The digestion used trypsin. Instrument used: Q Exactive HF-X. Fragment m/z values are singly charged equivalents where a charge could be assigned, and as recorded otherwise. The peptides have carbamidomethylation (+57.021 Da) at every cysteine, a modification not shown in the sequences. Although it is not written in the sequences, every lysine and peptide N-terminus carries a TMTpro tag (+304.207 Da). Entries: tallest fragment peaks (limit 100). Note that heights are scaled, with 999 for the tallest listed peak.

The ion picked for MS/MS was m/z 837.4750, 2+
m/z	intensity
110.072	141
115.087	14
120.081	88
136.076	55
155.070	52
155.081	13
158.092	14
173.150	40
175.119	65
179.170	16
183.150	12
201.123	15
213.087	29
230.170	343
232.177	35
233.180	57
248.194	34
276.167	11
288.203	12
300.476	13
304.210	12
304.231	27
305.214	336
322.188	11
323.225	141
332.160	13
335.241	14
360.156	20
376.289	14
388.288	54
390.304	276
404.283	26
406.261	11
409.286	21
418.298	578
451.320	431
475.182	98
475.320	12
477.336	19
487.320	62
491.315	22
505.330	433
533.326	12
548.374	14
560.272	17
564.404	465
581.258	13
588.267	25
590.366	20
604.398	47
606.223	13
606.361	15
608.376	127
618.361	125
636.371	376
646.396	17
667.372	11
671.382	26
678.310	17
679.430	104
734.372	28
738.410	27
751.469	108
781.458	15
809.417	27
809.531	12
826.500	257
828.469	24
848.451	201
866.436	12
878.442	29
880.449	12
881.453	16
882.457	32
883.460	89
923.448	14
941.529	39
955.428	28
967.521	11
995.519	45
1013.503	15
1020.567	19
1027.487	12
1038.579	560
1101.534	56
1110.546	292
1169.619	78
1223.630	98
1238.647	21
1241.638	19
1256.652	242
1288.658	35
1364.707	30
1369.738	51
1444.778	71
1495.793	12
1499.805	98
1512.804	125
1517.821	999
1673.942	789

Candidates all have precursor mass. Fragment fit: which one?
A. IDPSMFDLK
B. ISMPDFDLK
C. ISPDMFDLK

Candidate B, ISMPDFDLK. Matching the b and y ions to the spectrum gives 11 for A, 15 for B and 12 for C.

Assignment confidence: 0.99
Fragment annotation: 120.081 (F immonium), 213.087 (internal-PD), 305.214 (intact tag), 360.156 (internal-PDF), 390.304 (a1+), 418.298 (b1+), 451.320 (y1+), 475.182 (internal-PDFD), 477.336 (a2+), 487.320 (b2-H2O+), 505.330 (b2+), 564.404 (y2+), 588.267 (internal-PDFDL), 608.376 (a3+), 618.361 (b3-H2O+), 636.371 (b3+), 679.430 (y3+), 826.500 (y4+), 828.469 (precursor-H2O++), 848.451 (b5+), 941.529 (y5+), 967.521 (a6+), 995.519 (b6+), 1020.567 (y6-H2O+), 1038.579 (y6+), 1110.546 (b7+), 1169.619 (y7+), 1223.630 (b8+), 1238.647 (y8-H2O+), 1256.652 (y8+), 1673.942 (precursor+)